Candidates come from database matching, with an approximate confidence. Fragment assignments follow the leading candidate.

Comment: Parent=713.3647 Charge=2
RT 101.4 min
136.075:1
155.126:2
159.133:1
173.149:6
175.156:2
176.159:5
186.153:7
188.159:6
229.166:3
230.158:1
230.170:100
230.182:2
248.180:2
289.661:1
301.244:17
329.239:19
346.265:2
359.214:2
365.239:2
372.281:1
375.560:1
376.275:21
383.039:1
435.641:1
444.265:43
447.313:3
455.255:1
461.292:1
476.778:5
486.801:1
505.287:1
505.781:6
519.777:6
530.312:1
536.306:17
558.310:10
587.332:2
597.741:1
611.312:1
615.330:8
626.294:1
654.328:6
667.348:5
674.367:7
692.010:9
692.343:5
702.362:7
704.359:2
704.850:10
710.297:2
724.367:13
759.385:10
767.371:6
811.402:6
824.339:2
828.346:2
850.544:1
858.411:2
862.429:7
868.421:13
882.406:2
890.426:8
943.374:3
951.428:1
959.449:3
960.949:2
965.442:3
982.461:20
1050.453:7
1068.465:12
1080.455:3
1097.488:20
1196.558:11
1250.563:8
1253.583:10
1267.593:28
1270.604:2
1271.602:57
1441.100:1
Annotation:
| m/z | ion |
|---|---|
| 230.170 | intact tag |
| 444.265 | b2 |
| 376.275 | y1 |
| 1097.488 | y8 |
| 982.461 | y7 |
| 329.239 | b1 |
| 301.244 | a1 |
| 536.306 | y2 |
| 724.367 | y4 |
| 868.421 | y6 |
| 558.310 | b3 |
| 704.850 | prec-NH3++ |
| 759.385 | b6 |
| 890.426 | b7 |
| 615.330 | b4 |
| 702.362 | b5 |
| 862.429 | a7 |
| 674.367 | a5 |
| 1050.453 | b8 |
| 811.402 | y5 |
| 667.348 | y3 |
| 1080.455 | y8-NH3 |
| 965.442 | y7-NH3 |
| 587.332 | a4 |
| 704.359 | prec-H2O++ |
| 530.312 | a3 |
Candidate: (+229.16)-VDNGSGMC(+57.02)K(+229.16) 99%
Molecular formula: C52[13C]8H102N14[15N]2O19S2 | Theoretical neutral mass: 1424.7158 Da | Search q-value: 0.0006 | Termini: one end was not made by the enzyme | Order taken from the database: none

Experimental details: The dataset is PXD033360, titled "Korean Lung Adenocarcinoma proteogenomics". Taxonomy: Homo sapiens. Recorded for this sample: material: lung tissue; clinical group: never-smoker lung adenocarcinoma without EGFR or ALK alteration; extract: tryptic peptides, high-pH reversed-phase fraction, global proteome; fraction: 15. Cleaved with trypsin. Tandem mass spectra were obtained on Q Exactive by means of HCD fragmentation.